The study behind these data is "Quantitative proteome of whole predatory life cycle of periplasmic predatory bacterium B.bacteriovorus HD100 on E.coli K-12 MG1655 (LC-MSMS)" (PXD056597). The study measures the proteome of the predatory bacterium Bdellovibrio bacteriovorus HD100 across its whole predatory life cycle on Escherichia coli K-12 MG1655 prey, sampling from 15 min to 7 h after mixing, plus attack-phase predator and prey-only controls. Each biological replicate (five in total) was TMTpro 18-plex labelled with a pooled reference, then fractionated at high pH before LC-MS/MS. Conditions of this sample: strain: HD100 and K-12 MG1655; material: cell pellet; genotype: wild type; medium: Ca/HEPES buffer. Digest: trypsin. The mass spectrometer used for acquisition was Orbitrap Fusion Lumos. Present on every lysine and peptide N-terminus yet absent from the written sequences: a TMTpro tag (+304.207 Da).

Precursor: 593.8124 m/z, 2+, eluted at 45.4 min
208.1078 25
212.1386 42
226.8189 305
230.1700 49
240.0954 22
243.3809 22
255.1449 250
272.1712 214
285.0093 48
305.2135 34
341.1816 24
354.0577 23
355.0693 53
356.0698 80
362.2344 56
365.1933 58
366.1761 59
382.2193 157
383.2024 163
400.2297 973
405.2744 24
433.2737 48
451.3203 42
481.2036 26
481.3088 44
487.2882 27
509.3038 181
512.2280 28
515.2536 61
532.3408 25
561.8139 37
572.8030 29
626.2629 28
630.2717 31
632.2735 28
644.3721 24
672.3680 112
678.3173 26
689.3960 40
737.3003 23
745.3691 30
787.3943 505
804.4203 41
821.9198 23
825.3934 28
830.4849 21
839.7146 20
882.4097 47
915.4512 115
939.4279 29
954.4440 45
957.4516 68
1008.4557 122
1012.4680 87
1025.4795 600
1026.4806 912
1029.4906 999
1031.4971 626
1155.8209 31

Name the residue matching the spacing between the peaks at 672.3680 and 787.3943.
Gap 115.0263: aspartate (D), residue mass 115.0269.

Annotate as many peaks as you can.
ion	m/z
y2-NH3	255.1449
y2	272.1712
whole tag	305.2135
b1	362.2344
y3-H2O	382.2193
y3-NH3	383.2024
y3	400.2297
a2	481.3088
b2	509.3038
y4	515.2536
a3	644.3721
b3	672.3680
y5	678.3173
b4	787.3943
y6	825.3934
b5	915.4512

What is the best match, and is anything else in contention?
GFYDQPR
Probability: 98%